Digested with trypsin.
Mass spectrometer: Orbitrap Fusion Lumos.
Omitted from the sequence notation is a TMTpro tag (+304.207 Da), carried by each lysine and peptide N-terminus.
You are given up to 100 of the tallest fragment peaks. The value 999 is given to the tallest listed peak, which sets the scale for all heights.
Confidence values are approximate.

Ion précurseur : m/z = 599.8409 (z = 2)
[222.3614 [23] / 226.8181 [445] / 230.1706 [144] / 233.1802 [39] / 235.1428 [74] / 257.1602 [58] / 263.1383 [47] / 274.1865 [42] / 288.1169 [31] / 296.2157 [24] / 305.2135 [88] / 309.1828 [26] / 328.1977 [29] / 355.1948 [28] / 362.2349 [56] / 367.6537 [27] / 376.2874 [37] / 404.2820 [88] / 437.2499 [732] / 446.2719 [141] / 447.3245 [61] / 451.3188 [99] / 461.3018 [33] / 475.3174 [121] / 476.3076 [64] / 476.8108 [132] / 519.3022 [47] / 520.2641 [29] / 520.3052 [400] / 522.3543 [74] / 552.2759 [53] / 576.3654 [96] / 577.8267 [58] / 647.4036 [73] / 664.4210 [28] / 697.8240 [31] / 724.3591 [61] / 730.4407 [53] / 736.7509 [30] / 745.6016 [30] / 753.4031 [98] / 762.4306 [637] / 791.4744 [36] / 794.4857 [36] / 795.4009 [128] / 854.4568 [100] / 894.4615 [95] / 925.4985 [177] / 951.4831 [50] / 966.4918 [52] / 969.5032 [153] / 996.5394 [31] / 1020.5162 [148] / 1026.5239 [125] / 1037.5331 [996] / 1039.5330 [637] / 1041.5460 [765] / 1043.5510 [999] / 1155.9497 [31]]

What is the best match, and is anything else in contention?
GITADYVR
ID confidence: very strong, 99%
Competing matches: none

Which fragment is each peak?
274.1865	y2
437.2499	y3
552.2759	y4
724.3591	y6
362.2349	b1
475.3174	b2
576.3654	b3
647.4036	b4
762.4306	b5
925.4985	b6
257.1602	y2-NH3
447.3245	a2
288.1169	internal TAD
305.2135	whole tag

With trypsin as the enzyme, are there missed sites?
Count: 0.

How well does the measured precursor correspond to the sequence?
Theory gives m/z 599.8412; the error is then -0.5 ppm.

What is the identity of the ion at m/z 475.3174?
The ion at m/z 475.3174 is b2, corresponding to the first 2 residues (GI), charge 1+.

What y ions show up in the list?
y2, y3, y4 and y6.